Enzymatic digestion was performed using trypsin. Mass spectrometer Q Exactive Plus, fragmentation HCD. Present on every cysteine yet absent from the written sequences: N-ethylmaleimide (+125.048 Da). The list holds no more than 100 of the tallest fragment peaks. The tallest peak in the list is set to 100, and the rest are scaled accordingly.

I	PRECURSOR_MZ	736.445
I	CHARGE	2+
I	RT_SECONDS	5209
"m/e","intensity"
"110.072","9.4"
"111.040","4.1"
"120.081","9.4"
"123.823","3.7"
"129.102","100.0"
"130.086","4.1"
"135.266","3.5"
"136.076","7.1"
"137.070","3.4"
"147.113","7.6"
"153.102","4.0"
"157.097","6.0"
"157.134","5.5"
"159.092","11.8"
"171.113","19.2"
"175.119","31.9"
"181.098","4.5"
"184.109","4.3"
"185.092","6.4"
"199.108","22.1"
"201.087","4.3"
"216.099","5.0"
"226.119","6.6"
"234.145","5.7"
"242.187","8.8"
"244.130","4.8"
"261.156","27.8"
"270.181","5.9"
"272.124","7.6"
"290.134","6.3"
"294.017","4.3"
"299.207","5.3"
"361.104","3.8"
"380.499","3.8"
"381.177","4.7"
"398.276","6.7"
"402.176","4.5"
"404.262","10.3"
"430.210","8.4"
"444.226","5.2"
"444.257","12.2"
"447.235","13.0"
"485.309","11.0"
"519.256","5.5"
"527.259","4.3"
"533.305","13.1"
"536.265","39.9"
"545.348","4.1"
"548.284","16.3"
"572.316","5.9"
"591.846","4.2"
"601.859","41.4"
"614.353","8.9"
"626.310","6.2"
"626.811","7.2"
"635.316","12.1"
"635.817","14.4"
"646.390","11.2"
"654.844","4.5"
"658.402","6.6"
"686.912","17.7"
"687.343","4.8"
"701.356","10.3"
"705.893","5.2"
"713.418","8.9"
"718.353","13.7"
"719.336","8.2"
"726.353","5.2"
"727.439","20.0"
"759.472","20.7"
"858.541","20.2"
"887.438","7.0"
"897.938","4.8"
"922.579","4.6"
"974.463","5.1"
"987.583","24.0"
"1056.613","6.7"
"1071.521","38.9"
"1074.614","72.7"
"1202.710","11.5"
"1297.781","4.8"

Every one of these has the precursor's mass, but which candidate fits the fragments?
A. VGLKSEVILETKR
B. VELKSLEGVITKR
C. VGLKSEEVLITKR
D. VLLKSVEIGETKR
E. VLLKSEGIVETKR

A

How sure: near certain, 99%
Interpreted peaks: a2+ 129.102; y9+ 1074.614; y10++ 601.859; y1+ 175.119; y8+ 987.583; y6+ 759.472; y7+ 858.541; precursor-H2O++ 727.439; internal-GL 171.113; y12++ 686.912; y4+ 533.305; y10+ 1202.710; y5+ 646.390; b5+ 485.309; y3+ 404.262; b7+ 713.418; b6+ 614.353; a3+ 242.187; b4+ 398.276; y9-H2O+ 1056.613; y11++ 658.402; b2+ 157.097; b3+ 270.181; internal-GLK 299.207; b12+ 1297.781